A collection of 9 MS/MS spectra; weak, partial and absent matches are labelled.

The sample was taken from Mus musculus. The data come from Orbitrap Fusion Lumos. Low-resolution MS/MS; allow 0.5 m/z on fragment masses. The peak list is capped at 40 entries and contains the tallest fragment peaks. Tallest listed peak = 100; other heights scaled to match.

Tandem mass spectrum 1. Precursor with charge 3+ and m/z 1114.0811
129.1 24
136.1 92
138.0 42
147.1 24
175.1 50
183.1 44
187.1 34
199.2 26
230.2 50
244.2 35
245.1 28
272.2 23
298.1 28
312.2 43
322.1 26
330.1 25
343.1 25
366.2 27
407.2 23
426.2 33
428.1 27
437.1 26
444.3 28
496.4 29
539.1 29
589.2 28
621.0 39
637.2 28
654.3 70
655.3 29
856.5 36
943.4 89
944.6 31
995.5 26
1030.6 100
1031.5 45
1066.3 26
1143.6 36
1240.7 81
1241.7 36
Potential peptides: unidentified

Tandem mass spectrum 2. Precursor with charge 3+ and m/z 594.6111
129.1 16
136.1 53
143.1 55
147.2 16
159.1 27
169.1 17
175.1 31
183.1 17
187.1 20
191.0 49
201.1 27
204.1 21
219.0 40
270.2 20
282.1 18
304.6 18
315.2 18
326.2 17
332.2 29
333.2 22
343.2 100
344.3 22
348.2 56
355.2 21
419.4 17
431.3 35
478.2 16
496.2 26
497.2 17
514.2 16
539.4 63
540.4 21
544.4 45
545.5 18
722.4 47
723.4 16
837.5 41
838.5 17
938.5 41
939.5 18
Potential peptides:
- SMEVLSVTDGGS[Phospho]PVPAR (confidence 0.99)
Protein: Serine/threonine-protein kinase BRSK2 (Brsk2, Q69Z98) | Protein positions: 383-399
Peak labels: y1 = 175.1, y3 = 343.2, y5 = 539.4, y5++ = 270.2, b2 = 219.0, b3 = 348.2, y3-NH3 = 326.2, y8-H3PO4 = 722.4, y9-H3PO4 = 837.5, y9-H3PO4++ = 419.4, b2-H2O = 201.1, a2 = 191.0, y5 isotope = 540.4, y8-H3PO4 isotope = 723.4, y9-H3PO4 isotope = 838.5

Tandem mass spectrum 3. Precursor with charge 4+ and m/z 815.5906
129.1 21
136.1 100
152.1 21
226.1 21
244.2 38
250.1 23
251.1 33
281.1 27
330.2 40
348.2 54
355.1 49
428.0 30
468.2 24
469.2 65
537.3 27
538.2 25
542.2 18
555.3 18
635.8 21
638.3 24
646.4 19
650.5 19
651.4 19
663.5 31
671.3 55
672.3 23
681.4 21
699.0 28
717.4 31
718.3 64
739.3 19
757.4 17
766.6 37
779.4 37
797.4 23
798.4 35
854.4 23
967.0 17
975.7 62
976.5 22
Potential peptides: unidentified

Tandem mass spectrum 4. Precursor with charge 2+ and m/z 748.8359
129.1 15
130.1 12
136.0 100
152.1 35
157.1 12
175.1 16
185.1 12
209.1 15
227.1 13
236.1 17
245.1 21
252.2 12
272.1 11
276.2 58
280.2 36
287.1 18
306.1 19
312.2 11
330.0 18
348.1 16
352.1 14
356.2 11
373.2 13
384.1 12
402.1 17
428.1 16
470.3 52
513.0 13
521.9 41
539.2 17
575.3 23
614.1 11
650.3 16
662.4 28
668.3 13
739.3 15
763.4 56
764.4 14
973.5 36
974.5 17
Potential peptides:
- TAPSS[Phospho]PLTSPSDTR (confidence 0.85)
- TAPS[Phospho]SPLTSPSDTR (confidence 0.10)
The doubt is over which residue is modified.
Protein: Testis-expressed protein 2 (Tex2, Q6ZPJ0) | Protein positions: 261-274
Peak labels, assuming the first: y1 = 175.1, y2 = 276.2, y5 = 575.3, y6 = 662.4, y7 = 763.4, y9 = 973.5, y1-H2O = 157.1, y10-H3PO4++ = 521.9, b3-H2O = 252.2, y3-H2O or y7-H2O++ = 373.2, y7 isotope = 764.4, y9 isotope = 974.5

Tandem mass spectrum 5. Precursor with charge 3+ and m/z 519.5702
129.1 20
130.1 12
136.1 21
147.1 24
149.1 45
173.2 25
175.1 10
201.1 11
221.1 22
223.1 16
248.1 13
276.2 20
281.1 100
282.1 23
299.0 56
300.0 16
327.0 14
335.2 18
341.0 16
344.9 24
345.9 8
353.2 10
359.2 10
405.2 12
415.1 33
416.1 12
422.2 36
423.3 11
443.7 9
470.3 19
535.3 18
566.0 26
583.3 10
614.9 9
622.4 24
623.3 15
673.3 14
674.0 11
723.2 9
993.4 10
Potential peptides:
- ISQHGGSS[Phospho]TSLSSTK (confidence 0.50)
- ISQHGGS[Phospho]STSLSSTK (confidence 0.25)
- ISQHGGSST[Phospho]SLSSTK (confidence 0.20)
The doubt is over which residue is modified.
Protein: Serine/threonine-protein kinase DCLK1 (Dclk1, Q9JLM8) | Protein positions: 346-360
Peak labels, assuming the first: y1 = 147.1, y2 = 248.1, y3 = 335.2, y4 = 422.2, y5 = 535.3, y6 = 622.4, y12++ = 614.9, b2 = 201.1, y1-H2O = 129.1, y4-NH3 = 405.2, y7-H2O++ = 353.2, y11-H3PO4 = 993.4, y12-H3PO4++ = 566.0, y14-H3PO4++ = 673.3, a2 = 173.2, y4 isotope = 423.3

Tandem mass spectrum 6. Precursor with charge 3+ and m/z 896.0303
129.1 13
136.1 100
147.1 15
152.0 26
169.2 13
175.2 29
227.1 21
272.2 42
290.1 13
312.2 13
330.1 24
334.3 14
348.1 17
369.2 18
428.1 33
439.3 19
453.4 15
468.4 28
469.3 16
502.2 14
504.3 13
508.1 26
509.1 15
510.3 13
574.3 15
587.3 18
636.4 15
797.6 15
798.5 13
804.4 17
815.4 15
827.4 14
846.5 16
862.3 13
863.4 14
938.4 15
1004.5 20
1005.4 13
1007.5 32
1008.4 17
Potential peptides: unknown

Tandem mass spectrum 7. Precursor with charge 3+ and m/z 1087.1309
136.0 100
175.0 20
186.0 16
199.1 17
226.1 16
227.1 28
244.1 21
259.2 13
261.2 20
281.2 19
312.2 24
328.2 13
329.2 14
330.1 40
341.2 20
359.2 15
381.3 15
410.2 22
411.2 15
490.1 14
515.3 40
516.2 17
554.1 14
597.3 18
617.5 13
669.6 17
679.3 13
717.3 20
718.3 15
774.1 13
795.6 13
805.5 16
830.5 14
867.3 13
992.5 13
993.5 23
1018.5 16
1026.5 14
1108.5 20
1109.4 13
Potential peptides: none found

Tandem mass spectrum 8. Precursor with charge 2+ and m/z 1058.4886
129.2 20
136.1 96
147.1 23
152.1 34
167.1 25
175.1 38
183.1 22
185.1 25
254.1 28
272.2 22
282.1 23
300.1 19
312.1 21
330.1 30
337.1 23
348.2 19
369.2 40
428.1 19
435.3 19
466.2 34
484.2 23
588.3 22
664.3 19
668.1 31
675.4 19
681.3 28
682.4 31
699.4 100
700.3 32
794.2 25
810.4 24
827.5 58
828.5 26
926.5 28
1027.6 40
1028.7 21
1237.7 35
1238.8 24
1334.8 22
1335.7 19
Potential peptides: none found

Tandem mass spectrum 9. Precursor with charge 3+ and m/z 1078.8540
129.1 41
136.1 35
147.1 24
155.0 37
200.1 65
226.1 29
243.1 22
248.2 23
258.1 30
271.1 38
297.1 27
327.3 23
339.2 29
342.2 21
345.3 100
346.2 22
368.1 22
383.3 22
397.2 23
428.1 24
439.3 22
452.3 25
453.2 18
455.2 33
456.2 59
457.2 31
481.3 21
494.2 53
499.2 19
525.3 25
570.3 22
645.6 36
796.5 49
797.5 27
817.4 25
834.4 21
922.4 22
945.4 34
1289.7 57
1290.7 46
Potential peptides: no reliable match